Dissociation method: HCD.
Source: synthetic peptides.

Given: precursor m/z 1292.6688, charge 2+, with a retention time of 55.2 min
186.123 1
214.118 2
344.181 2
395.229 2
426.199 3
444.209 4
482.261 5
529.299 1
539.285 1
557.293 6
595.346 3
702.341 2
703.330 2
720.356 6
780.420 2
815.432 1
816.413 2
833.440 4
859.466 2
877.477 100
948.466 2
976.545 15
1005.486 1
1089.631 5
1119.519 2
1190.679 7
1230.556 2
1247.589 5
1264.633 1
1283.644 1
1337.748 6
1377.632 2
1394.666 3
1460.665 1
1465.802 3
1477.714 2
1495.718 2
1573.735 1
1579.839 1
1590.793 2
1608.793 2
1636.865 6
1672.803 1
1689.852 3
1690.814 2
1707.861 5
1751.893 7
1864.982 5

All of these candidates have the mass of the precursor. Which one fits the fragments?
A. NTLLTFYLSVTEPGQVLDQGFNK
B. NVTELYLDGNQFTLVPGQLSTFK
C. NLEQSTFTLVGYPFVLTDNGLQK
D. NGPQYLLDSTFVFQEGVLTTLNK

Option B, NVTELYLDGNQFTLVPGQLSTFK. How many b and y ions match? 0 for A, 26 for B, 0 for C and 0 for D.

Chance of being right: 0.99
Marked peaks: 186.123 a2, 214.118 b2, 344.181 int TEL, 395.229 y3, 426.199 b4-H2O, 444.209 b4, 482.261 y4, 529.299 a5, 539.285 b5-H2O, 557.293 b5, 595.346 y5, 702.341 b6-H2O, 703.330 b6-NH3, 720.356 b6, 780.420 y7, 815.432 b7-H2O, 816.413 b7-NH3, 833.440 b7, 859.466 y8-H2O, 877.477 y8, 948.466 b8, 976.545 y9, 1005.486 b9, 1089.631 y10, 1190.679 y11, 1230.556 b11-NH3, 1247.589 b11, 1337.748 y12, 1377.632 b12-NH3, 1394.666 b12, 1465.802 y13, 1495.718 b13, 1579.839 y14, 1590.793 b14-H2O, 1608.793 b14, 1636.865 y15, 1689.852 b15-H2O, 1707.861 b15, 1751.893 y16, 1864.982 y17